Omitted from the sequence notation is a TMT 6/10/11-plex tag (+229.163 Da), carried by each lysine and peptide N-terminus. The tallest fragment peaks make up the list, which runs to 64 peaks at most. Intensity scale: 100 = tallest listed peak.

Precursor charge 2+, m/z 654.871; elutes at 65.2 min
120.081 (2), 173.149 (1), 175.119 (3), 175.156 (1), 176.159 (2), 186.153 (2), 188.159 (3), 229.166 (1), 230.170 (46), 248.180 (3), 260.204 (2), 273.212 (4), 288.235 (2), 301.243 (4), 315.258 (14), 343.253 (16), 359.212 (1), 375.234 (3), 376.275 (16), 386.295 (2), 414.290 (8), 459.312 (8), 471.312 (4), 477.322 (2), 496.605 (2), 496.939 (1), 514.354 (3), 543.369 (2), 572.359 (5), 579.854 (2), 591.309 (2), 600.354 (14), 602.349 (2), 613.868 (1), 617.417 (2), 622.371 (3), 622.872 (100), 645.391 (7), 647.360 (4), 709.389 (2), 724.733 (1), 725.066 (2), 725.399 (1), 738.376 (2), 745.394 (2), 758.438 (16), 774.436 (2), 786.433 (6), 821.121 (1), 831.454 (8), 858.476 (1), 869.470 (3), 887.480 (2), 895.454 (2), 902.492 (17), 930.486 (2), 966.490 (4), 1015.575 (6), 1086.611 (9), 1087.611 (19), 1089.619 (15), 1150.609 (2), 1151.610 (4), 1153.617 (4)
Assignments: {"376.28": "y1", "709.39": "y3", "895.45": "y5", "966.49": "y6", "343.25": "b1", "414.29": "b2", "471.31": "b3", "600.35": "b4", "786.43": "b5", "459.31": "y2-CH4SO", "645.39": "y3-CH4SO", "774.44": "y4-CH4SO", "831.45": "y5-CH4SO", "902.49": "y6-CH4SO", "869.47": "b6-CH4SO", "315.26": "a1", "386.30": "a2", "572.36": "a4", "758.44": "a5", "622.87": "precursor-CH4SO++", "230.17": "tag ion"}
Putative peptide: IAGEWM(ox)K
Estimated confidence: almost certain, 99%
Formula: C54[13C]8H99N11[15N]2O15S
Intensity explained: 69%
Cleavages seen: 6 of 6
Precursor neutral mass: 1307.727 Da
Residues the ladder does not order: none

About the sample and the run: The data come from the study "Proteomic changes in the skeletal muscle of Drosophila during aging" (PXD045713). The sample was sourced from Drosophila melanogaster. Thoraces (50 per sample) homogenised in 8 M urea, LysC/trypsin digestion, TMT 10-plex labelling, pooled, basic pH reverse-phase fractionation, acidic pH C18 nanoLC-MS/MS on Orbitrap Fusion, data-dependent HCD. The sample: run type: fraction series; strain: w1118; material: thorax (skeletal muscle), male; mixed conditions: age 1 week and 8 weeks; fraction: 3. The proteins underwent trypsin digestion. The instrument in this experiment was Orbitrap Fusion; ions were fragmented by HCD.